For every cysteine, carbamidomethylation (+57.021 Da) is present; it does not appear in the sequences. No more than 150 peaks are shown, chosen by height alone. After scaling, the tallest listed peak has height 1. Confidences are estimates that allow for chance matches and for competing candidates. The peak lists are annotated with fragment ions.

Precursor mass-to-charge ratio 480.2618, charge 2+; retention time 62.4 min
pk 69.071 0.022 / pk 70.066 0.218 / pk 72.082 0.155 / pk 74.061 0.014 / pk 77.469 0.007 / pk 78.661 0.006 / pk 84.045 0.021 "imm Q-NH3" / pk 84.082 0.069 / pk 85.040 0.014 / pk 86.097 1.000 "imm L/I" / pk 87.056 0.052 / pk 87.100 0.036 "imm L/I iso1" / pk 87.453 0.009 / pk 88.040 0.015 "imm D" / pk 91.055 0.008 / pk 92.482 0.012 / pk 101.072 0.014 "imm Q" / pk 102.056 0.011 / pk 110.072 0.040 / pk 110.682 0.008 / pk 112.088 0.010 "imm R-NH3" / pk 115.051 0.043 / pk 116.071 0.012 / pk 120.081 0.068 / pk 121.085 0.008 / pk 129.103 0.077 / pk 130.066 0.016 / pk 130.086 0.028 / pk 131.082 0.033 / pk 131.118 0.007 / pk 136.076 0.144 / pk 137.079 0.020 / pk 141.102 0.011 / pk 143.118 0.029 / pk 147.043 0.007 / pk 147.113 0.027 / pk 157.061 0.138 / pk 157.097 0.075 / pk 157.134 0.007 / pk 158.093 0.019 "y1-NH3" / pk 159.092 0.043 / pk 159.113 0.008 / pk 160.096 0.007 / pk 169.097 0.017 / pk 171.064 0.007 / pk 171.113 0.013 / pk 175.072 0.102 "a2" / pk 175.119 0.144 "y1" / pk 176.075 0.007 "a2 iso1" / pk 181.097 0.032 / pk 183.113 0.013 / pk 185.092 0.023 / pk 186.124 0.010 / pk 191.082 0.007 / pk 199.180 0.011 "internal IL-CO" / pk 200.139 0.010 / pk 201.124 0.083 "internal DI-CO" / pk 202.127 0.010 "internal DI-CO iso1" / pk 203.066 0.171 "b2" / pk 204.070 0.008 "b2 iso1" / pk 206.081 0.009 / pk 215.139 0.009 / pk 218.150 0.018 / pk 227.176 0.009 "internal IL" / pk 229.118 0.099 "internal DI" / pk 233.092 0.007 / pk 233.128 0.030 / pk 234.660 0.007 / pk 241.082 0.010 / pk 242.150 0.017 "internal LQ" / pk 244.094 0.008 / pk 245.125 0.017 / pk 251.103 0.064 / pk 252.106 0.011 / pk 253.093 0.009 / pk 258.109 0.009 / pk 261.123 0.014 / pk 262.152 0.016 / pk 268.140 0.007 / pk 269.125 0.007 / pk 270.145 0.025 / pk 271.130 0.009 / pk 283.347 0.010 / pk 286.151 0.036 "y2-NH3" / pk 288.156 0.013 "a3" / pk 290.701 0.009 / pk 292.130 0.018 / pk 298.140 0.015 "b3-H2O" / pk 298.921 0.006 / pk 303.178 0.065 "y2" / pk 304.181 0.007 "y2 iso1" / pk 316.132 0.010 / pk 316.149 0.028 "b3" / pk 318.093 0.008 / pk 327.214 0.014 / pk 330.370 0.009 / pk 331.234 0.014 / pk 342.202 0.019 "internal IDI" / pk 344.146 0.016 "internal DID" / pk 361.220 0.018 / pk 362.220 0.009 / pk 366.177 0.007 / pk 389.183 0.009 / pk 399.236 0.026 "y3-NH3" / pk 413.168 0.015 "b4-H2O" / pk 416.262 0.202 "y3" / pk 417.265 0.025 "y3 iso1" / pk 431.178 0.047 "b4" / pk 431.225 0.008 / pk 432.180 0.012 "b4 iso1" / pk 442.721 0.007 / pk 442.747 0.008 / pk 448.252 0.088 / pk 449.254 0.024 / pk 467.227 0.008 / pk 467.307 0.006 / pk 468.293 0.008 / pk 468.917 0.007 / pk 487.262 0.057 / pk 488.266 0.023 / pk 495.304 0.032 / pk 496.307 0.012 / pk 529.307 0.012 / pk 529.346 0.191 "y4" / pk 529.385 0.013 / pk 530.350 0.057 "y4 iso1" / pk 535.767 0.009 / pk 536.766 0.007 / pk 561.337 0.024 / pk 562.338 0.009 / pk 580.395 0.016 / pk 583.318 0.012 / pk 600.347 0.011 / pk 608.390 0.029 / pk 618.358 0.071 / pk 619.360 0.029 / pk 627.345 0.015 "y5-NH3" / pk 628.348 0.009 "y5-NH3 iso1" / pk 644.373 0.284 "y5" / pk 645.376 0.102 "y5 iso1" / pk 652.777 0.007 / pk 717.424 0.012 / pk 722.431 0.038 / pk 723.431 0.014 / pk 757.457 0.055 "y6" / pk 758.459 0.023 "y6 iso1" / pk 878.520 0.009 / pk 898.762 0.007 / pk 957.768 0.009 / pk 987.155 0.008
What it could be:
#1 SDIDILQR [99%]
Chemical formula: C40H70N12O15
Share of listed intensity explained: 53%
Protein match: Peroxisomal sarcosine oxidase (pipox, A0A8C4E2U3)
Position in protein: 291-298
Residues the ladder does not order: S1-D2

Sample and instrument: The biological material was derived from Dicentrarchus labrax. Sample details: material: liver; time: 85 days of feeding. Enzymatic digestion was performed using trypsin. What were the spectra measured on? Q Exactive.